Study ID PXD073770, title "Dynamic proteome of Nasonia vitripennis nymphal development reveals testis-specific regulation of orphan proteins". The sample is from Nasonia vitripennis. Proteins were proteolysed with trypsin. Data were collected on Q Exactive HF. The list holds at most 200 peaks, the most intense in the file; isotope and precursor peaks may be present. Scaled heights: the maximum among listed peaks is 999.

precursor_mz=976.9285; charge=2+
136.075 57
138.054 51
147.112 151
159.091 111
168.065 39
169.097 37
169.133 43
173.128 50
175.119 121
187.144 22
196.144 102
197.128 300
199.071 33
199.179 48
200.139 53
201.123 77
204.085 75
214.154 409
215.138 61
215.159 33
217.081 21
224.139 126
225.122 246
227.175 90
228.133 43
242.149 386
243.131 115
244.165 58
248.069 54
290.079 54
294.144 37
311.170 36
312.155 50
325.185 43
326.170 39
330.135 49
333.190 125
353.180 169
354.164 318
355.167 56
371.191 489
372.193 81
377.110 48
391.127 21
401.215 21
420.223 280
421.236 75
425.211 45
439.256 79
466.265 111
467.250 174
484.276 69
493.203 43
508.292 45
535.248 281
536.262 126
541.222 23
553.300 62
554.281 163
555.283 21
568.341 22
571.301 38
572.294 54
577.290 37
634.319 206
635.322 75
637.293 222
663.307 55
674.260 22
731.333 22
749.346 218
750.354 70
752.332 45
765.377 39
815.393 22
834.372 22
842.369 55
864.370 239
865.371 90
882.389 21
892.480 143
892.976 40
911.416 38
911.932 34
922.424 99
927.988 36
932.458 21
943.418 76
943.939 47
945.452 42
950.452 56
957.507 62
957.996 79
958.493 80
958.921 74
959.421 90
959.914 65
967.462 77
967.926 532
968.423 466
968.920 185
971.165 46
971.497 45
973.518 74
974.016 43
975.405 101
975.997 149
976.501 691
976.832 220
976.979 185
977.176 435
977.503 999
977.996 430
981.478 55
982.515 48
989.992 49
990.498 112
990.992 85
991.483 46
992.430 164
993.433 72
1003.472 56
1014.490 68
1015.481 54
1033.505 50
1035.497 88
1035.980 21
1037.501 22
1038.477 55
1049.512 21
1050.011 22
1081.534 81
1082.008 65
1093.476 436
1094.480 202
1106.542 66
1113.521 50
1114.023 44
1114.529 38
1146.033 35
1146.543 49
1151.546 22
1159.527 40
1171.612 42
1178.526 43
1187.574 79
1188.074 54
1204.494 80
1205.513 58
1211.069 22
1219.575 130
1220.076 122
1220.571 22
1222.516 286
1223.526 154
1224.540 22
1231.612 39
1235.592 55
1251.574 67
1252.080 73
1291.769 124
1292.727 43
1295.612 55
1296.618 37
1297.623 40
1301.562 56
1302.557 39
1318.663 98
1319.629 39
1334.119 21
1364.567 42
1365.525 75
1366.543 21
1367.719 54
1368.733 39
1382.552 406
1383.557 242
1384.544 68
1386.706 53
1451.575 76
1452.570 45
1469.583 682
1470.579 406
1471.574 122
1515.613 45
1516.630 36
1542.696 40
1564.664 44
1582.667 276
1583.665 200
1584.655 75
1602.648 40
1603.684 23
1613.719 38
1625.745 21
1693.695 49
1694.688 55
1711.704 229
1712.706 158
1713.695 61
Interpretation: QLELSC[Carbamidomethyl]ETQDDVDSWK
Assignment confidence: 0.99
Could also be: none
Modifications: carbamidomethylation on C6
Monoisotopic mass: 1951.8469 Da
Bond coverage: 14 of 15
Precursor neutral mass: 1951.842 Da
Order not shown by the fragments: Q1-L2
Peak labels: 147.112: y1 | 159.091: imm(W) | 173.128: internal LS-CO | 201.123: internal LS | 214.154: a2 | 215.138: internal LE-CO | 215.159: a2 isotope | 224.139: b2-H2O | 225.122: b2-NH3 | 242.149: b2 | 243.131: internal LE | 248.069: internal SC[Carbamidomethyl] | 290.079: internal C[Carbamidomethyl]E | 333.190: y2 | 353.180: b3-H2O | 354.164: b3-NH3 | 355.167: b3-NH3 isotope | 371.191: b3 | 372.193: b3 isotope | 377.110: internal SC[Carbamidomethyl]E | 391.127: internal C[Carbamidomethyl]ET | 420.223: y3 | 466.265: b4-H2O | 467.250: b4-NH3 | 484.276: b4 | 535.248: y4 | 553.300: b5-H2O | 554.281: b5-NH3 | 555.283: b5-NH3 isotope | 571.301: b5 | 634.319: y5 | 635.322: y5 isotope | 731.333: b6 | 749.346: y6 | 750.354: y6 isotope | 842.369: b7-H2O | 864.370: y7 | 865.371: y7 isotope | 943.418: b8-H2O | 967.926: parent-H2O²⁺ | 968.423: parent-H2O²⁺ isotope | 968.920: parent-H2O²⁺ 2nd isotope | 992.430: y8 | 993.433: y8 isotope | 1093.476: y9 | 1094.480: y9 isotope | 1222.516: y10 | 1223.526: y10 isotope | 1365.525: y11-NH3 | 1382.552: y11 | 1383.557: y11 isotope | 1451.575: y12-H2O | 1452.570: y12-H2O isotope | 1469.583: y12 | 1470.579: y12 isotope | 1471.574: y12 2nd isotope | 1515.613: b13-H2O | 1564.664: y13-H2O | 1582.667: y13 | 1583.665: y13 isotope | 1584.655: y13 2nd isotope | 1602.648: b14-H2O | 1693.695: y14-H2O | 1694.688: y14-H2O isotope | 1711.704: y14 | 1712.706: y14 isotope | 1713.695: y14 2nd isotope